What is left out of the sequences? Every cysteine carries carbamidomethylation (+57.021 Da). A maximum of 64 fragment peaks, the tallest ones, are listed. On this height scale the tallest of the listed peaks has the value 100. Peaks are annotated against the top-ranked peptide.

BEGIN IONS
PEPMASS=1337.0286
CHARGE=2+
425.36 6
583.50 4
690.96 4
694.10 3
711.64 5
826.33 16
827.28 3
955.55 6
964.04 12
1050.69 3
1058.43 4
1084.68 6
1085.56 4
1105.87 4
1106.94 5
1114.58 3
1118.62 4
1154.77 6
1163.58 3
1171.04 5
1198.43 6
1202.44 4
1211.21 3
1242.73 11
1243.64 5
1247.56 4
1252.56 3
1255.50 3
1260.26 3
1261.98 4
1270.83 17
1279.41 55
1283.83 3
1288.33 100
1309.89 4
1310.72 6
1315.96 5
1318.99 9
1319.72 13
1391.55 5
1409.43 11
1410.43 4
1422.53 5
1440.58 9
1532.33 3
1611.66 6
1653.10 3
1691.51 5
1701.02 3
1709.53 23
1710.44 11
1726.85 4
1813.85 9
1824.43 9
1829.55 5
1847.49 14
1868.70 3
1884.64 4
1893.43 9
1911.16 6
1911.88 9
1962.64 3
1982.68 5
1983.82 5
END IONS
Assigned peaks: [(425.36, "y3+"), (826.33, "y7+"), (827.28, "y7+ M+1"), (955.55, "y8+"), (964.04, "b9+"), (1106.94, "y20++"), (1114.58, "y21-H3PO4++"), (1163.58, "y21++"), (1171.04, "y22-H3PO4++"), (1242.73, "y11+"), (1243.64, "y11+ M+1"), (1247.56, "b12-NH3+"), (1288.33, "prec-H3PO4++"), (1391.55, "y12-H2O+"), (1409.43, "y12+"), (1410.43, "y12+ M+1"), (1440.58, "y13-H3PO4+"), (1611.66, "y15-H3PO4+"), (1691.51, "y15-H2O+"), (1709.53, "y15+"), (1710.44, "y15+ M+1"), (1813.85, "y17-H3PO4+"), (1824.43, "y16+"), (1829.55, "b17-H2O+"), (1847.49, "b17+"), (1884.64, "y18-H3PO4+"), (1911.88, "y17+"), (1962.64, "b18+"), (1982.68, "y18+"), (1983.82, "y18+ M+1")]
Interpretation: SFLLDDASDGNES[Phospho]GTEEDQSAFMK [high]
Mods: phosphorylation on S13
Calculated mass: 2672.0473 Da
Error: -1.7 ppm
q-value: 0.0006
Precursor neutral mass: 2672.043 Da

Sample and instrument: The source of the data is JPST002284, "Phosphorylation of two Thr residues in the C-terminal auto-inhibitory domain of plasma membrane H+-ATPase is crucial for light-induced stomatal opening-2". The analysed material came from Arabidopsis thaliana. Phosphoproteome analysis of Arabidopsis guard cell protoplasts from wild type and phot1-5 phot2-1 mutant, kept under red light with or without a blue light pulse. The aim is to find which H+-ATPase sites are phosphorylated in response to blue light in a phototropin-dependent way. The proteins underwent trypsin digestion. The instrument was LTQ Orbitrap. Low-resolution MS/MS; allow 0.5 m/z on fragment masses.